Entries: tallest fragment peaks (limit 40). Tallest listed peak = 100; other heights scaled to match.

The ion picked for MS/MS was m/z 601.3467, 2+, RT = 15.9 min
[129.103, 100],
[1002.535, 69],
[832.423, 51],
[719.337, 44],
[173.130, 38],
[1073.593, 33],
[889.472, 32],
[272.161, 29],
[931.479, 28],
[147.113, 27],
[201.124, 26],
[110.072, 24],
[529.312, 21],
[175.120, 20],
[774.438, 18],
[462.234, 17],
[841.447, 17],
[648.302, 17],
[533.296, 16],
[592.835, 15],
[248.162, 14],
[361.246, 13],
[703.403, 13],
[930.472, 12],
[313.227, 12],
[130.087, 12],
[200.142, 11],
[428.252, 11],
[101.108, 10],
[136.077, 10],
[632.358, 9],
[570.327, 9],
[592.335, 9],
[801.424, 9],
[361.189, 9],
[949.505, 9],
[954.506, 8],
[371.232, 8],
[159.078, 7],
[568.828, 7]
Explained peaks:
- 129.10: y1-H2O
- 1073.59: y11
- 889.47: y9
- 147.11: y1
- 774.44: y8
- 841.45: b9
- 533.30: y5
- 592.84: prec-NH3++
- 248.16: y2
- 361.25: y3
- 703.40: y7
- 313.23: b3
- 130.09: y1-NH3
- 200.14: b2
- 428.25: b4
- 101.11: a1
- 632.36: y6
- 570.33: b6
- 592.34: prec-H2O++
Plausible peptides:
1. KAIDAAVGDLTK, confident
Elemental formula: C52H92N14O18 | Backbone bonds with an ion: 10 of 11 | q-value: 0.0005 | Source protein: Large ribosomal subunit protein uL5 (rplE, A0A8S0VVW0) | Protein's organism: Acididesulfobacillus acetoxydans | Residues the ladder does not order: G8-D9

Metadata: This sample is of Acididesulfobacillus acetoxydans origin. Sample details: strain: DSM 29876; material: cells; medium: anoxic basal medium with glycerol and yeast extract; time: mid-exponential phase; treatment: nitrate as electron acceptor (20 mM nitrate). The sample was digested using trypsin. For these measurements the instrument was Orbitrap Exploris 480 and fragmentation was done by HCD.